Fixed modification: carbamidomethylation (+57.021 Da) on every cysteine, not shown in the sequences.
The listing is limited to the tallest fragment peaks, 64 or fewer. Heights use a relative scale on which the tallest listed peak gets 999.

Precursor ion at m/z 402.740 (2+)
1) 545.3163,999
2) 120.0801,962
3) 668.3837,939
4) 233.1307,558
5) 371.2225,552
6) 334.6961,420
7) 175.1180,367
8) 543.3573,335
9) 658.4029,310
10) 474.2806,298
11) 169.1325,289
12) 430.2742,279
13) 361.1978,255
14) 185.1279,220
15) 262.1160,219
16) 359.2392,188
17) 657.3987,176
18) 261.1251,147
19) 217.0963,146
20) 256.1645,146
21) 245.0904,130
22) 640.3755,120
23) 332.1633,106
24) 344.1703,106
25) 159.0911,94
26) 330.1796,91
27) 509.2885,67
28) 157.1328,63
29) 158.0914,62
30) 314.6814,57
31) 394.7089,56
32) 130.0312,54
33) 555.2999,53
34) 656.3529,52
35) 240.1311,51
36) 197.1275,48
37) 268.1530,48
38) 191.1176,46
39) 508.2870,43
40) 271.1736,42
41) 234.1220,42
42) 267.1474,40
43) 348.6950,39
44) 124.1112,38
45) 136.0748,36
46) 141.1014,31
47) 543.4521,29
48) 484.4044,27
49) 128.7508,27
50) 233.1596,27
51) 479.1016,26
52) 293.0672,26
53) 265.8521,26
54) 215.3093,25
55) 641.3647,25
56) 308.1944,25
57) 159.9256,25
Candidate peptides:
* FNLAALR	0.98
PTMs: none
Intensity explained: 32%
Organism: Caenorhabditis elegans
Order not fixed by the main ion series: A5-L6
Identified fragments: 175.12 = y1 | 359.24 = y3 | 430.27 = y4 | 543.36 = y5 | 657.40 = y6 | 262.12 = b2 | 158.09 = y1-NH3 | 271.17 = y2-NH3 | 640.38 = y6-NH3 | 245.09 = b2-NH3 | 234.12 = a2 | 256.16 = int(LAA) | 120.08 = immonium F

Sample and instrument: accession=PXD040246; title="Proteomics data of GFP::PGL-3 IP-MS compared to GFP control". Sample: Caenorhabditis elegans. Sample details: material: embryos; treatment: heat stress (26 °C); extract: GFP-Trap immunoprecipitation. The sample was digested using trypsin. Instrument = Orbitrap Exploris 480; fragmentation = HCD.